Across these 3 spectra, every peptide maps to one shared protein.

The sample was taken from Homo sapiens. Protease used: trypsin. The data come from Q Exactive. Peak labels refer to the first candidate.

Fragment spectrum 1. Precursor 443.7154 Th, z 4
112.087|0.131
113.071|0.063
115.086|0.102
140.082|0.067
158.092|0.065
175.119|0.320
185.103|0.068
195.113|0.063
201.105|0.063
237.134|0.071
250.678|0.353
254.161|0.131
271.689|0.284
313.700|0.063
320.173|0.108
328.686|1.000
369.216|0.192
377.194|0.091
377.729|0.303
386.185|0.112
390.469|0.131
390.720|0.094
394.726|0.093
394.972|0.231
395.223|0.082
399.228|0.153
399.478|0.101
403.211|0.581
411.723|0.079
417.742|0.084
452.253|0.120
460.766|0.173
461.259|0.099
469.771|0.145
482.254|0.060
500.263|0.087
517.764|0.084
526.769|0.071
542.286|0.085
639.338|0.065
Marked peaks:
175.12,y(1) +R
403.21,y(3) +PM
328.69,y(5)++ +PR
271.69,b(2)++ +(tmt)-RR
158.09,y(1)-NH3
386.19,y(3)-NH3
542.29,y(4)-NH3
639.34,y(5)-NH3
320.17,y(5)-NH3++
411.72,y(7)-H3PO4++
377.73,b(4)-H3PO4++
254.16,int. PR
482.25,int. PRPM
112.09,Imm-R-NH3
Possible sequences:
#1 (tmt)-RRET(ph)PS(ph)PRPMR: firm, 99%

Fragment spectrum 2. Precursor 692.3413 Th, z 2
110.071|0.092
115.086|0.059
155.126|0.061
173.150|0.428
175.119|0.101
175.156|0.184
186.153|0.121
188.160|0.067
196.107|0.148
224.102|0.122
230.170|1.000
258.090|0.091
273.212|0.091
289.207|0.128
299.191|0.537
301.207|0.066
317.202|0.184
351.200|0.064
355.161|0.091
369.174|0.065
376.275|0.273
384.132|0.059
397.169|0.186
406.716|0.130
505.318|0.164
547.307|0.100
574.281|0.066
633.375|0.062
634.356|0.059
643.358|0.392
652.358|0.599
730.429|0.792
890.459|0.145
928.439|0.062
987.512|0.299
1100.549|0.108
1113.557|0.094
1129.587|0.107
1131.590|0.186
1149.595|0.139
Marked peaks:
376.28,y(1) +K(tmt)
505.32,y(2) +E
633.38,y(3) +Q
730.43,y(4) +P
890.46,y(5) +C(cam)
987.51,y(6) +P
397.17,b(1) +(tmt)-S(ph)
369.17,a(1)
643.36,p-H3PO4++
355.16,int. PQE
230.17,cleaved tag
Possible sequences:
#1 (tmt)-S(ph)PC(cam)PQEK(tmt): firm, 99%

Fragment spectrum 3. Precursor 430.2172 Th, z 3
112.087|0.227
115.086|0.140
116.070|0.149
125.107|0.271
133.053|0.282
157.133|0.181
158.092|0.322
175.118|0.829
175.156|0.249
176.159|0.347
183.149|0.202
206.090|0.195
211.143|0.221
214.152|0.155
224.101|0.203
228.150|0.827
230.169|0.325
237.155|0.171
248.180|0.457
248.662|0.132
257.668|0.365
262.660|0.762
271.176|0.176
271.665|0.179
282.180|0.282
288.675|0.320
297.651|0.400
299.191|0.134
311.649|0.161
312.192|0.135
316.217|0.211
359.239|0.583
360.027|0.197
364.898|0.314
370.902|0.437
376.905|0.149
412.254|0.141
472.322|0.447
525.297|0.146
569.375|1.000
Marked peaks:
175.12,y(1) +R
359.24,y(3) +AI
472.32,y(4) +L
569.38,y(5) +P
158.09,y(1)-NH3
271.18,y(2)-NH3
228.15,b(2)-H3PO4++
311.65,b(3)-H3PO4++
282.18,int. PLA
112.09,Imm-R-NH3
230.17,cleaved tag
Possible sequences:
#1 (tmt)-S(ph)RS(ph)PLAIR: firm, 99%

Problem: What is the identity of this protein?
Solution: Serine/arginine repetitive matrix protein 2 (SRRM2, Q9UQ35).